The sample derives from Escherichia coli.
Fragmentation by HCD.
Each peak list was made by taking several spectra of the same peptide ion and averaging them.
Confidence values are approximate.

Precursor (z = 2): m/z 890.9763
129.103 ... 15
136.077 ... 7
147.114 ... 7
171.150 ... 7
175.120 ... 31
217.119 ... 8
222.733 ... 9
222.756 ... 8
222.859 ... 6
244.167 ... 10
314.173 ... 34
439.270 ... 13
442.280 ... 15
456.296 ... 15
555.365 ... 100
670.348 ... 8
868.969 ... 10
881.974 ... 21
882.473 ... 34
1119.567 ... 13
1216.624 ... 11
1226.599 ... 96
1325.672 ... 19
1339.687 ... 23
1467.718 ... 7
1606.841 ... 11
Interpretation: ATLRPGQWSNDVPALR
Reliability: fairly high, 90%
Lower-ranked matches: -
Mods: none; Molecular formula: C78H125N25O23; Monoisotopic mass: 1779.9380 Da; Intensity explained: 72%; Backbone bonds with an ion: 4 of 15; Protein match: Probable L,D-transpeptidase YcbB (ycbB, P22525); Residues: 241-256; Species: Escherichia coli; Residues whose order the peaks leave open: A1-R4, P5-D11, P13-L15
Peaks accounted for:
175.120: y1
456.296: y4
555.365: y5
1339.687: y12
670.348: y12(2+)
442.280: b4
1226.599: b11
1325.672: b12
1606.841: b15
439.270: y4-NH3
881.974: precursor-H2O(2+)
882.473: precursor-NH3(2+)